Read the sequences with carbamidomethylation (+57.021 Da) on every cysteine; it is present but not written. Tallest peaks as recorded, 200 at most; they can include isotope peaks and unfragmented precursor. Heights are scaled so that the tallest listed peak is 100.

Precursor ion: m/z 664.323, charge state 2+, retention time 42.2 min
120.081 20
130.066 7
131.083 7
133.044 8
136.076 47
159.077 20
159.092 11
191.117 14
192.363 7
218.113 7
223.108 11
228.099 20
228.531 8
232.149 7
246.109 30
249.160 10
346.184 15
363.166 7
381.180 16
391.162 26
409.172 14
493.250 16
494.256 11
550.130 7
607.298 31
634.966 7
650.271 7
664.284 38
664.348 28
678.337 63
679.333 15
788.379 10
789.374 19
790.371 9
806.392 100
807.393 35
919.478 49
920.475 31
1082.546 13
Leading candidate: TGSYIQANFGGGR (prob. 0.99)
Modifications: none; Formula: C57H86N18O19; Monoisotopic mass: 1326.6317 Da; Intensity explained: 74%; Bonds covered: 8 of 12; Source protein: Glucoamylase (glaA, P36914); Taxon: Aspergillus oryzae; Measured neutral mass: 1326.631 Da
Peak labels: y4+ = 346.184, y5+ = 493.250, y6+ = 607.298, y7+ = 678.337, y8+ = 806.392, y9+ = 919.478, y10+ = 1082.546, b2+ = 159.077, b3+ = 246.109, b4+ = 409.172, y8-NH3+ = 789.374, b3-H2O+ = 228.099, b4-H2O+ = 391.162, a2+ = 131.083, a3+ = 218.113, a4+ = 381.180, imm. F = 120.081, imm. Y = 136.076, y8-NH3+ M+1 = 790.371, y8+ M+1 = 807.393, y9+ M+1 = 920.475

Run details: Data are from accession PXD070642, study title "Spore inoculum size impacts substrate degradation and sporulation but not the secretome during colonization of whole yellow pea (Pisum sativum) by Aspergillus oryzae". The study covers Lathyrus oleraceus and Aspergillus oryzae RIB40. The study asks how spore inoculum size affects solid-state fermentation of whole yellow pea by Aspergillus oryzae, grown for 7 days. Aqueous extracts of colonized peas from different inoculum sizes were compared by secretome proteomics, alongside enzyme assays, colonization, biomass loss and sporulation. Cleaved with trypsin. The data come from Orbitrap Exploris 480.